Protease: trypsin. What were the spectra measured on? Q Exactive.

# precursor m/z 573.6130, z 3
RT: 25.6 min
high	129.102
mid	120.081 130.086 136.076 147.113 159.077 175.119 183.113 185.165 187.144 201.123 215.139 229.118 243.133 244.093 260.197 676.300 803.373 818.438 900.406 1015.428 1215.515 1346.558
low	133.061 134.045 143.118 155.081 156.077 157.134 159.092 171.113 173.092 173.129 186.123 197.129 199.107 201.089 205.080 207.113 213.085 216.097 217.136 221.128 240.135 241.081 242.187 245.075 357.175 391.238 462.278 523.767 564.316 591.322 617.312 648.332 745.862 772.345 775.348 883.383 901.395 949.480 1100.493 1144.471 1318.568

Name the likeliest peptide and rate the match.
IDQELREEDEAMLK (99%)

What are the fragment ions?
- 129.102: y1-H2O
- 130.086: y1-NH3
- 147.113: y1
- 201.123: a2
- 229.118: b2
- 242.187: y2-H2O
- 260.197: y2
- 357.175: b3
- 391.238: y3
- 462.278: y4
- 591.322: y5
- 617.312: y10++
- 745.862: y12++
- 803.373: y13++

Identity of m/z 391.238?
It is y3 at m/z 391.238: the last 3 residues (MLK), charge 1+.